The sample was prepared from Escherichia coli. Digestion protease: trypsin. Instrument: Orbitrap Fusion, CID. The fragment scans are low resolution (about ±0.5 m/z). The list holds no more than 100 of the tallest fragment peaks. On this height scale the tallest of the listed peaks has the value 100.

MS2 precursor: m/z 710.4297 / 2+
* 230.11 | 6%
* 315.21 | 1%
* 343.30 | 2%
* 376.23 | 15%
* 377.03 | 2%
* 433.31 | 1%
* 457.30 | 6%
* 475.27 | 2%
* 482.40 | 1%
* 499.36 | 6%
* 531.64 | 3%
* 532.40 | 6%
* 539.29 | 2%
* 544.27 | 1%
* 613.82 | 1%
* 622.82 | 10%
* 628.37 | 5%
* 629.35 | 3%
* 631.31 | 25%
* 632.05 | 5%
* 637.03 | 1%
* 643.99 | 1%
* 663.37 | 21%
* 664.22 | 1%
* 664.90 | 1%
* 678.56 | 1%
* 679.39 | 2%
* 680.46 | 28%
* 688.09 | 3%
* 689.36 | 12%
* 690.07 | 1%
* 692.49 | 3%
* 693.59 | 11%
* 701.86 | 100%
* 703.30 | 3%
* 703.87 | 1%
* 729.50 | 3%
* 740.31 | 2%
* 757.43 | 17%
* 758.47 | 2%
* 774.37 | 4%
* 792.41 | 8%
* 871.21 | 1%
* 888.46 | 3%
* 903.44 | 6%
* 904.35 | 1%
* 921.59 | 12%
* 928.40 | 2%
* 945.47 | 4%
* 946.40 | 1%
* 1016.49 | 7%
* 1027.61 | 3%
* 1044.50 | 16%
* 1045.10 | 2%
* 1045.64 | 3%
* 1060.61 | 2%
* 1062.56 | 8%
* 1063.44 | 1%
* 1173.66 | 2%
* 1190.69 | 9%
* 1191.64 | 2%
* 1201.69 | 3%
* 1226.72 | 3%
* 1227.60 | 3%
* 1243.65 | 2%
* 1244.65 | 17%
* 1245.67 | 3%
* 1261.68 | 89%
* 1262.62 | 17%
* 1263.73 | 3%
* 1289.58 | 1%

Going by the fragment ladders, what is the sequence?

The precursor sits at m/z 710.4297 with charge 2+, so the neutral mass is 1418.845 Da.

Reading the y ions from the C-terminus, with water plus a proton (19.018) as the start:
y1 376.23: +357.21 = K(+229.16)
y ion 532.40: +156.17 = tentatively R, or G + V, order unknown
y ion 663.37: +130.97 = M
y ion 792.41: +129.04 = E
y ion 921.59: +129.18 = E
MH+ minus the last y ion: 498.26 = tentatively L/I + R, after taking off the terminal +229.16, order unknown

In the b series, reading runs from the N-terminus and begins at a proton (1.007):
b2 499.36: +498.35 = tentatively L/I + R, after taking off the terminal +229.16, order unknown
b3 628.37: +129.01 = E
b4 757.43: +129.06 = E
b5 888.46: +131.03 = M
b6 945.47: +57.01 = G
b7 1044.50: +99.03 = V
What is left from the last b ion to MH+ less water: 357.34 = K(+229.16)

The steps fix (498.35 Da)EEMGVK[TMT6plex], where a mass stands for residues that they leave open.

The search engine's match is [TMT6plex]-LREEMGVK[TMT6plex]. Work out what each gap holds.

498.35: [TMT6plex]-LR, 498.348 by calculation
The whole peptide comes to 1418.832 Da, against 1418.845 measured.

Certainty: firm
Ions assigned:
precursor-H2O++ 701.86
y4 663.37
b4 757.43
b7 1044.50
y1 376.23
y6 921.59
y5 792.41
a7 1016.49
y2-H2O 457.30
y3 532.40
b2 499.36
y6-H2O 903.44
b3 628.37
b6 945.47
y5-H2O 774.37
b5 888.46
b7-NH3 1027.61
a4 729.50
y7++ 539.29
b4 isotope 758.47
y4 isotope 664.22
b6 isotope 946.40